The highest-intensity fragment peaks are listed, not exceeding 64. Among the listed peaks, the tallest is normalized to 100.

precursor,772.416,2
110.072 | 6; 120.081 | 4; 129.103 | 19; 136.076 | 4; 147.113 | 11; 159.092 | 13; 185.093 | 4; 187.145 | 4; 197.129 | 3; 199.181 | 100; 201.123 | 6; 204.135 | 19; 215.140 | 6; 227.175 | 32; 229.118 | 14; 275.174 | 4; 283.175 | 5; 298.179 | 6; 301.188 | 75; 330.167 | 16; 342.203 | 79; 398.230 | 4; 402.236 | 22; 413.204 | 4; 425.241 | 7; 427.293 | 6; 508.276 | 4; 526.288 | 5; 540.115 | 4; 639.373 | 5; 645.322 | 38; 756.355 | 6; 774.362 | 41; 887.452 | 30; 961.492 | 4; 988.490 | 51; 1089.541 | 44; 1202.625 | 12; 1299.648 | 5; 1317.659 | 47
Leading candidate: LIDLTTLEGADTPGK (99%)
PTMs: none | Elemental formula: C67H114N16O25 | Calculated monoisotopic mass: 1542.8141 Da | Intensity explained: 89%
Fragment annotation: a2 = 199.181; b3 = 342.203; y3 = 301.188; y10 = 988.490; y13 = 1317.659; y11 = 1089.541; y8 = 774.362; y7 = 645.322; b2 = 227.175; y9 = 887.452; y4 = 402.236; y2 = 204.135; y1-H2O = 129.103; DLT internal = 330.167; ID internal = 229.118; y12 = 1202.625; y1 = 147.113; ID-CO internal = 201.123; LT internal = 215.140; y8-H2O = 756.355; b6-H2O = 639.373; y13-H2O = 1299.648; y3-H2O = 283.175; LT-CO internal = 187.145; LT-H2O internal = 197.129

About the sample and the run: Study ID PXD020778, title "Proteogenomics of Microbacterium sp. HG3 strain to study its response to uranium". The sample was sourced from Microbacterium sp. Conditions of this sample: strain: HG3. Proteolysis: trypsin. For these measurements the instrument was Q Exactive HF.